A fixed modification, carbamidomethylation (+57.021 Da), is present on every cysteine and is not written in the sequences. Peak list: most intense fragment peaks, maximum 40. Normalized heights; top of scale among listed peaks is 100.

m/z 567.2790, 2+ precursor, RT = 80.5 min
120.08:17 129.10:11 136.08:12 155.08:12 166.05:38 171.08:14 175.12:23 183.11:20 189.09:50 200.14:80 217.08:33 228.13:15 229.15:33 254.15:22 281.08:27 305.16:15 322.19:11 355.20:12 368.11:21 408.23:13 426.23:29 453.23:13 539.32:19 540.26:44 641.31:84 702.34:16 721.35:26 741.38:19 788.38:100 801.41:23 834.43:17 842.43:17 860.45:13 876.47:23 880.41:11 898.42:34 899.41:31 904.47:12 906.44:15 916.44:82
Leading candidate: NLPGVTALSDM(ox)
Posterior probability: 0.90
PTMs: oxidation on M11
Elemental formula: C47H80N12O18S
Intensity explained: 21%
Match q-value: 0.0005
Protein match: Phosphoglycerate kinase (g.21788, A0A1B6EX75)
Protein positions: 405-415
Residues whose order the peaks leave open: N1-L2, P3-L8
Assignments: 200.14 [a2], 166.05 [y1], 217.08 [y2-CH4SO], 281.08 [y2], 368.11 [y3], 842.43 [y9-CH4SO], 228.13 [b2]

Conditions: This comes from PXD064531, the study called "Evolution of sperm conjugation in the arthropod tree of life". Recorded for this sample: organism: Cuerna striata; material: spermatostyles (pooled from several males); extract: SDS-PAGE gel slice, in-gel tryptic digest; fraction: gel slice 3. The proteins were cleaved with trypsin. The instrument used was Orbitrap Fusion Lumos.